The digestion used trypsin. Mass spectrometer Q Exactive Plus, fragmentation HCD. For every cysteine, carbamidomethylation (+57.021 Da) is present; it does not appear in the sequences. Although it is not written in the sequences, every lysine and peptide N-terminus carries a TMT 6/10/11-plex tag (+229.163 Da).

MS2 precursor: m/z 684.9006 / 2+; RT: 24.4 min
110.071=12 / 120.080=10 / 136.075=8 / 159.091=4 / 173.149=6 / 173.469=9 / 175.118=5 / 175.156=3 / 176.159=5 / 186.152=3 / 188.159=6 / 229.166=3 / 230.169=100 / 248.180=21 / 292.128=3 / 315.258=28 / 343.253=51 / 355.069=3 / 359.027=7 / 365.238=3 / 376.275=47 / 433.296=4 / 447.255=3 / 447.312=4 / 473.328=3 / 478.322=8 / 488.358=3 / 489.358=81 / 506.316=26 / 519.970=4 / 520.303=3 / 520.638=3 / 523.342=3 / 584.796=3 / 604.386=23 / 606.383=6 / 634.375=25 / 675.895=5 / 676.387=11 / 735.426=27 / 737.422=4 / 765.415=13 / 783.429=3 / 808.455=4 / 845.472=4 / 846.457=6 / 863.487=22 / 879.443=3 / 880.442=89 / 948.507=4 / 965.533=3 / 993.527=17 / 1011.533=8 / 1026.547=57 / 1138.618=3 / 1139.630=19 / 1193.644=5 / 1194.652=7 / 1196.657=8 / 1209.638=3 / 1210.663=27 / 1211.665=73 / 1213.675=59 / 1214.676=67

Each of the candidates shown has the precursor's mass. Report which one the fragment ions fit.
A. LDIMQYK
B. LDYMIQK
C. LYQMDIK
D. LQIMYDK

The answer is C. The number of matched b and y ions is 4 for A, 4 for B, 12 for C and 4 for D.

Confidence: 0.99
Interpreted peaks: 136.075 = immonium Y, 230.169 = whole tag, 292.128 = int(YQ), 315.258 = a1, 343.253 = b1, 376.275 = y1, 478.322 = a2, 489.358 = y2, 506.316 = b2, 604.386 = y3, 606.383 = a3, 634.375 = b3, 675.895 = precursor-H2O(2+), 676.387 = precursor-NH3(2+), 735.426 = y4, 737.422 = a4, 765.415 = b4, 845.472 = y5-H2O, 846.457 = y5-NH3, 863.487 = y5, 880.442 = b5, 965.533 = a6, 993.527 = b6, 1026.547 = y6